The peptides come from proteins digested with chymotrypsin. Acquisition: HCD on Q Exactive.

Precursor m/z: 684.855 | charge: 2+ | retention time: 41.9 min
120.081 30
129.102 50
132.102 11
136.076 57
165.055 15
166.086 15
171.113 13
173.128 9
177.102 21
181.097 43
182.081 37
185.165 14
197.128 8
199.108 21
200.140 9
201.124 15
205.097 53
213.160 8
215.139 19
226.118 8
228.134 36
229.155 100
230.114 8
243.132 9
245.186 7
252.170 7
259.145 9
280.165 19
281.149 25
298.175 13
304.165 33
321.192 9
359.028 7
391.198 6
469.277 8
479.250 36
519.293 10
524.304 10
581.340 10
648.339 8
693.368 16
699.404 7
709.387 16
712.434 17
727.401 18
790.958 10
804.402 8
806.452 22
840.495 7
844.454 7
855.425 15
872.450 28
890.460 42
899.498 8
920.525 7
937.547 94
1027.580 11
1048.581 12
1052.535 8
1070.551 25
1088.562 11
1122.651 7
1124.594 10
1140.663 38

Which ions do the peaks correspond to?
y1 182.081; y2 281.149; y4 479.250; b2 243.132; b6 727.401; b7 890.460; b9 1088.562; b6-H2O 709.387; b7-H2O 872.450; b9-H2O 1070.551; a2 215.139; a6 699.404; internal-PTV-H2O 280.165; internal-PTV 298.175; internal-NLY 391.198; internal-KNLY 519.293; Imm-Y 136.076

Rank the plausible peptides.
ELEKNLYPTVY (0.99)

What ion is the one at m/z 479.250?
You are looking at y4 at m/z 479.250, which corresponds to the last 4 residues (PTVY), charge 1+.

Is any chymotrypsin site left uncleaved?
2 in total, after L2 and L6.

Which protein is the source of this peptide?
Eukaryotic translation initiation factor 2D (EIF2D, P41214), residues 74 to 84.

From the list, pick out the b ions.
b2, b6, b7 and b9.